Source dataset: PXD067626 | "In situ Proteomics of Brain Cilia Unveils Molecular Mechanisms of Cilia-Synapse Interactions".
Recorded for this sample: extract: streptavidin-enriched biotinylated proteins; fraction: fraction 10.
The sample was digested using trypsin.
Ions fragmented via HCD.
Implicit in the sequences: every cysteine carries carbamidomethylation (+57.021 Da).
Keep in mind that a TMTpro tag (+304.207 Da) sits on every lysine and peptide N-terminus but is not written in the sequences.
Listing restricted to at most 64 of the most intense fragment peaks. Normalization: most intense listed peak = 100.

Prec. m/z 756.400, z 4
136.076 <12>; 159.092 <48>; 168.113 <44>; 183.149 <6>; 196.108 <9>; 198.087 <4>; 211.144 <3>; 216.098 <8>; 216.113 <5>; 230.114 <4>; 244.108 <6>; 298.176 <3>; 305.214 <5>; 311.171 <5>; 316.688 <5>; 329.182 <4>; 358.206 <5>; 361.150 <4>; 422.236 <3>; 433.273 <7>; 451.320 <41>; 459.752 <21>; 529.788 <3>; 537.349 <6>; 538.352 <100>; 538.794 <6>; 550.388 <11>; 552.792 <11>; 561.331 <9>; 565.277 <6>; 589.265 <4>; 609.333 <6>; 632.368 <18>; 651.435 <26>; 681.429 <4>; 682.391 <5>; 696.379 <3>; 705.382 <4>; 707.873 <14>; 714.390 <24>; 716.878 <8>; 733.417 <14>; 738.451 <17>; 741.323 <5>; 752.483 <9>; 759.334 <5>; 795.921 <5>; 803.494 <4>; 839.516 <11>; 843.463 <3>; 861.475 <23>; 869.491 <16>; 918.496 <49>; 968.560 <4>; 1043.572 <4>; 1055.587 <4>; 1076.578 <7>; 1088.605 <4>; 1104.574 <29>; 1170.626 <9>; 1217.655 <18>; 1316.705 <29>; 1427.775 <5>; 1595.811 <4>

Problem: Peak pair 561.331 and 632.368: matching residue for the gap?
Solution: Here the gap is 71.037, a match for alanine (A) with its residue mass of 71.037.

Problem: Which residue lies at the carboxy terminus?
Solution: Lysine, written K.

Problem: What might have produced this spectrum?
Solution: QQATQGWINTYPLSSGM(+15.99)STISK (secure)

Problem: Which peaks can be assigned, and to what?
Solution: 136.076 imm Y | 159.092 imm W | 183.149 internal PL-CO | 198.087 internal NT-H2O | 211.144 internal PL | 216.098 internal NT | 216.113 internal GW-CO | 230.114 internal TQ | 244.108 internal GW | 298.176 internal PLS | 305.214 intact tag | 311.171 internal INT-H2O | 329.182 internal INT | 433.273 b1 | 451.320 y1 | 538.352 y2 | 561.331 b2 | 589.265 internal PLSSGM(+15.99) | 632.368 b3 | 651.435 y3 | 682.391 y11-CH4SO^2 | 705.382 y11-H2O^2 | 714.390 y11^2 | 733.417 b4 | 752.483 y4 | 795.921 y12^2 | 839.516 y5 | 843.463 b5-H2O | 861.475 b5 | 918.496 b6 | 1043.572 y7 | 1076.578 a7 | 1104.574 b7 | 1217.655 b8 | 1427.775 y11 | 1595.811 b11

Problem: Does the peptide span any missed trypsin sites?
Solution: No.

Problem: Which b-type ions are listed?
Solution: b1, b2, b3, b4, b5, b6, b7, b8 and b11.

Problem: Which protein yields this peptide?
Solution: Phosphatidylinositol 4-kinase alpha (Pi4ka, E9Q3L2), residues 1449 to 1470.